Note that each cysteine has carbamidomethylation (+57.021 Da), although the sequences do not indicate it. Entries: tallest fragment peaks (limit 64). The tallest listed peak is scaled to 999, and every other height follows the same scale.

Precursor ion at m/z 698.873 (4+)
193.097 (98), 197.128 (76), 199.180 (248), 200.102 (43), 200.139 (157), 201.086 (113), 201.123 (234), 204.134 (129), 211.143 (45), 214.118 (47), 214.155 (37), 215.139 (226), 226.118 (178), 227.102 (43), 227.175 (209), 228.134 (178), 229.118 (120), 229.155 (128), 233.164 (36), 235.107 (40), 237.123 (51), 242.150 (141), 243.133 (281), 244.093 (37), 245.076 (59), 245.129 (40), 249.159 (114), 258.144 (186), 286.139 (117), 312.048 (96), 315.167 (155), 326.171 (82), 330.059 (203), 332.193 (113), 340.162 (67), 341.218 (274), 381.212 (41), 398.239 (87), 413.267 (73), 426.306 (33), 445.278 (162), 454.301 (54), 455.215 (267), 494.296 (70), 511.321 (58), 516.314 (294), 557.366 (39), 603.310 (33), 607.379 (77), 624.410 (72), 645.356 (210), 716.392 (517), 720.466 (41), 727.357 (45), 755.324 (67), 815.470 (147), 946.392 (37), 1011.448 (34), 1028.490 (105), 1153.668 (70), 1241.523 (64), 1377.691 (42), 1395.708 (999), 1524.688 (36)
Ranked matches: none found
Measured neutral mass: 2791.463 Da

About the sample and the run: The sample comes from Mus musculus. Conditions of this sample: strain: NOD; material: pancreatic islets. For digestion, trypsin was used. For these measurements the instrument was timsTOF. Fragment m/z values are singly charged equivalents where a charge could be assigned, and as recorded otherwise.